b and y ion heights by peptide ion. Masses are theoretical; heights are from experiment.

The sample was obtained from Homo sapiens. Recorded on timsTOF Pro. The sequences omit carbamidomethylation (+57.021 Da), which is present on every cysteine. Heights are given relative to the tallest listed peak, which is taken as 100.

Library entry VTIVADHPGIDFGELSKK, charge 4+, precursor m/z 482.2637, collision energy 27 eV
  peak 362.240 I=73.54 [y3]
  peak 417.229 I=73.54 [b8++]
  peak 547.298 I=76.03 [y10++]
  peak 595.824 I=100.00 [y11++]
  peak 604.366 I=25.61 [y5]
  peak 661.388 I=53.71 [y6]
  peak 664.354 I=59.52 [y12++]
  peak 757.386 I=41.33 [y14++]
  peak 806.920 I=88.43 [y15++]
  peak 808.456 I=35.55 [y7]
  peak 890.473 I=24.79 [b9]
  peak 923.483 I=61.96 [y8]
  peak 1093.589 I=62.79 [y10]
  peak 1190.642 I=28.10 [y11]

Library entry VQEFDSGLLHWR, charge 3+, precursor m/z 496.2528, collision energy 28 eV
  peak 228.134 I=29.00 [b2]
  peak 249.632 I=40.09 [y3++]
  peak 361.198 I=53.42 [y2]
  peak 362.716 I=41.21 [y5++]
  peak 391.227 I=21.75 [y6++]
  peak 434.743 I=48.46 [y7++]
  peak 492.257 I=100.00 [y8++]
  peak 498.257 I=56.88 [y3]
  peak 504.245 I=31.30 [b4]
  peak 565.791 I=43.51 [y9++]
  peak 611.341 I=93.90 [y4]
  peak 630.312 I=22.13 [y10++]
  peak 724.425 I=17.18 [y5]
  peak 763.326 I=33.96 [b7]
  peak 781.447 I=47.71 [y6]
  peak 868.479 I=54.59 [y7]
  peak 983.506 I=32.81 [y8]
  peak 1130.574 I=35.89 [y9]

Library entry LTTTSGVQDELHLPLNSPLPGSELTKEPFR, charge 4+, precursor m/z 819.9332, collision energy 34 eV
  peak 419.240 I=19.12 [y3]
  peak 510.280 I=33.08 [y8++]
  peak 548.283 I=55.13 [y4]
  peak 553.796 I=59.57 [y9++]
  peak 630.833 I=88.96 [y11++]
  peak 735.901 I=100.00 [y13++]
  peak 777.425 I=30.15 [y6]
  peak 903.965 I=27.93 [b17++]
  peak 941.507 I=69.14 [y17++]
  peak 1145.568 I=38.23 [b11]
  peak 1163.605 I=34.57 [y10]
  peak 1260.658 I=38.23 [y11]

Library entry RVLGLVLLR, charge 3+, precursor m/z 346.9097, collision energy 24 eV
  peak 256.177 I=68.60 [b2]
  peak 369.261 I=38.01 [b3]
  peak 401.287 I=68.60 [y3]
  peak 426.282 I=91.75 [b4]
  peak 500.355 I=69.43 [y4]
  peak 539.366 I=100.00 [b5]
  peak 613.440 I=59.52 [y5]
  peak 638.435 I=54.54 [b6]

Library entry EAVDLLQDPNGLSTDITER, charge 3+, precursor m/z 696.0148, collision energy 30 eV
  peak 367.688 I=89.94 [y6++]
  peak 405.209 I=15.50 [y3]
  peak 415.182 I=58.15 [b4]
  peak 467.746 I=81.40 [y8++]
  peak 518.293 I=63.57 [y4]
  peak 528.266 I=64.36 [b5]
  peak 601.804 I=54.25 [y11++]
  peak 633.320 I=96.88 [y5]
  peak 641.350 I=48.07 [b6]
  peak 659.318 I=76.76 [y12++]
  peak 723.347 I=16.28 [y13++]
  peak 734.368 I=71.34 [y6]
  peak 769.409 I=29.47 [b7]
  peak 779.889 I=72.07 [y14++]
  peak 821.400 I=100.00 [y7]
  peak 836.431 I=79.83 [y15++]
  peak 884.436 I=40.31 [b8]
  peak 934.484 I=24.04 [y8]
  peak 991.505 I=42.63 [y9]
  peak 1095.532 I=67.43 [b10]
  peak 1152.553 I=45.73 [b11]
  peak 1317.628 I=57.37 [y12]

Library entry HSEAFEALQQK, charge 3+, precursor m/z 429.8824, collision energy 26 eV
  peak 225.098 I=18.63 [b2]
  peak 258.661 I=28.34 [y4++]
  peak 354.141 I=28.34 [b3]
  peak 403.230 I=18.21 [y3]
  peak 425.178 I=100.00 [b4]
  peak 516.314 I=53.03 [y4]
  peak 572.246 I=63.96 [b5]
  peak 587.351 I=35.23 [y5]
  peak 701.289 I=30.76 [b6]
  peak 716.394 I=20.24 [y6]
  peak 772.326 I=29.96 [b7]
  peak 863.462 I=17.81 [y7]

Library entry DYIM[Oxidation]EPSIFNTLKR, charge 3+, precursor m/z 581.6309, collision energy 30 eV
  peak 279.098 I=54.69 [b2]
  peak 392.182 I=100.00 [b3]
  peak 416.298 I=32.67 [y3]
  peak 517.346 I=60.01 [y4]
  peak 538.317 I=81.35 [y9++]
  peak 631.389 I=40.67 [y5]
  peak 676.356 I=69.34 [y11++]
  peak 778.457 I=40.67 [y6]
  peak 978.573 I=36.67 [y8]
  peak 1075.626 I=52.00 [y9]
  peak 1204.668 I=49.34 [y10]

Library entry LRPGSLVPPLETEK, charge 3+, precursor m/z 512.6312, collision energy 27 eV
  peak 358.695 I=35.60 [y6++]
  peak 362.229 I=24.01 [b7++]
  peak 377.203 I=19.78 [y3]
  peak 407.221 I=27.69 [y7++]
  peak 456.755 I=17.52 [y8++]
  peak 506.246 I=12.71 [y4]
  peak 511.299 I=25.42 [b5]
  peak 513.297 I=13.84 [y9++]
  peak 619.330 I=25.15 [y5]
  peak 624.383 I=100.00 [b6]
  peak 716.383 I=30.79 [y6]
  peak 723.451 I=28.54 [b7]
  peak 813.435 I=31.64 [y7]

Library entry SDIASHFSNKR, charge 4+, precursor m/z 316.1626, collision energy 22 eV
  peak 303.214 I=56.10 [y2]
  peak 473.746 I=100.00 [y8++]
  peak 504.289 I=26.34 [y4]
  peak 651.357 I=32.42 [y5]
  peak 788.416 I=29.05 [y6]
  peak 875.448 I=23.65 [y7]

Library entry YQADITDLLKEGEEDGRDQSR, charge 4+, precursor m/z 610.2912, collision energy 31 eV
  peak 292.129 I=65.04 [b2]
  peak 359.683 I=70.46 [y6++]
  peak 363.166 I=56.01 [b3]
  peak 390.210 I=30.13 [y3]
  peak 417.197 I=56.64 [y7++]
  peak 478.193 I=46.39 [b4]
  peak 481.718 I=77.10 [y8++]
  peak 505.237 I=82.52 [y4]
  peak 574.750 I=97.61 [y10++]
  peak 591.277 I=44.58 [b5]
  peak 639.271 I=100.00 [y11++]
  peak 692.325 I=51.81 [b6]
  peak 703.319 I=53.61 [y12++]
  peak 718.359 I=55.42 [y6]
  peak 759.861 I=38.55 [y13++]
  peak 816.403 I=50.00 [y14++]
  peak 873.916 I=38.55 [y15++]
  peak 920.436 I=34.33 [b8]
  peak 924.440 I=92.19 [y16++]
  peak 980.982 I=49.39 [y17++]
  peak 1038.496 I=59.03 [y18++]

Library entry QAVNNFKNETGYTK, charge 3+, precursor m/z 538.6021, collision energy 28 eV
  peak 285.150 I=42.77 [y5++]
  peak 411.224 I=26.73 [y3]
  peak 413.214 I=18.71 [b4]
  peak 468.245 I=62.55 [y4]
  peak 527.257 I=93.07 [b5]
  peak 544.275 I=47.07 [y9++]
  peak 569.293 I=26.73 [y5]
  peak 601.296 I=5.35 [y10++]
  peak 602.291 I=46.00 [b11++]
  peak 658.318 I=100.00 [y11++]
  peak 698.336 I=34.23 [y6]
  peak 707.852 I=56.15 [y12++]
  peak 743.370 I=63.09 [y13++]
  peak 802.421 I=24.06 [b7]
  peak 812.378 I=34.77 [y7]
  peak 940.473 I=39.04 [y8]

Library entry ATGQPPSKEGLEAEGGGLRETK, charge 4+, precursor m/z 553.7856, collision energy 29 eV
  peak 455.225 I=11.83 [b5]
  peak 473.751 I=100.00 [y9++]
  peak 509.270 I=80.66 [y10++]
  peak 573.791 I=78.52 [y11++]
  peak 723.365 I=82.81 [y14++]
  peak 817.453 I=27.95 [y8]
  peak 830.929 I=90.33 [y16++]
  peak 879.455 I=76.37 [y17++]
  peak 927.981 I=100.00 [y18++]
  peak 946.495 I=72.02 [y9]
  peak 1316.680 I=50.54 [y13]

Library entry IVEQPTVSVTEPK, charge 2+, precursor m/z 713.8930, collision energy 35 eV
  peak 342.202 I=46.00 [b3]
  peak 373.208 I=46.00 [y3]
  peak 470.261 I=100.00 [b4]
  peak 573.324 I=38.99 [y5]
  peak 660.356 I=60.01 [y6]
  peak 957.525 I=91.99 [y9]